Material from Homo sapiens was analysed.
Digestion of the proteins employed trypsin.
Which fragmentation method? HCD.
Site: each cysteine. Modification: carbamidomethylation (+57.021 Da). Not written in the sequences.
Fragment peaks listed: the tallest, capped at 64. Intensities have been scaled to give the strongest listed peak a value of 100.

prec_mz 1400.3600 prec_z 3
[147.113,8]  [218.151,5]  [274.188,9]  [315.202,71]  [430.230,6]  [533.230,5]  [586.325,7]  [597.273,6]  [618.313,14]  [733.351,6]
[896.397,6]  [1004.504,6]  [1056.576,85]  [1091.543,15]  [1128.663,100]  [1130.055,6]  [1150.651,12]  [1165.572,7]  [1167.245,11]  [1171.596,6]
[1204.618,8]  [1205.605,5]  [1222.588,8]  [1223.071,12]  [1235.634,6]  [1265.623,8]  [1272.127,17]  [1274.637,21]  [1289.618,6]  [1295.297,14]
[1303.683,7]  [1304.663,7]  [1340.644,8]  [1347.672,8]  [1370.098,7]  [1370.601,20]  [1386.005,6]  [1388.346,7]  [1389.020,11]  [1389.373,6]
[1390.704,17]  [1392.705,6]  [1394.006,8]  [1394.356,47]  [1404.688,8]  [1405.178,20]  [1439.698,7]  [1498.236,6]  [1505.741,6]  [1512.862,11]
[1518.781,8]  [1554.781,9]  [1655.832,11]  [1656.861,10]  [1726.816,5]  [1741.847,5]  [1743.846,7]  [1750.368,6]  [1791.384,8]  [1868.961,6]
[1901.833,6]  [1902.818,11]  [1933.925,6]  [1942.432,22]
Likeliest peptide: SSLFHQGGRSSTFLSHSISNQAN[+0.9840]VHQSVISSWLSTDPAK (0.50); SSLFHQGGRSSTFLSHSISNQANVHQ[+0.9840]SVISSWLSTDPAK (0.25); SSLFHQGGRSSTFLSHSISNQANVHQSVISSWLSTDPAK at M+1 (0.10); something else (0.15)
Protein's organism: Homo sapiens; Observed mass: 4198.058 Da
Identified fragments under the best match:
147.113: y1
218.151: y2
315.202: y3
430.230: y4
618.313: y6
1004.504: y9
1091.543: y10
1130.055: b21^2
1165.572: b22^2
1204.618: y11
1223.071: b23^2
1235.634: y23^2
1303.683: y12
1347.672: y25^2
1390.704: y13
1394.356: p-H2O^3
1405.178: b26^2
1439.698: b27-H2O^2
1498.236: b28^2
1505.741: b14
1518.781: y14
1554.781: b29^2
1655.832: y15
1741.847: y33-NH3^2
1750.368: y33^2
1791.384: b33^2
1933.925: b36-H2O^2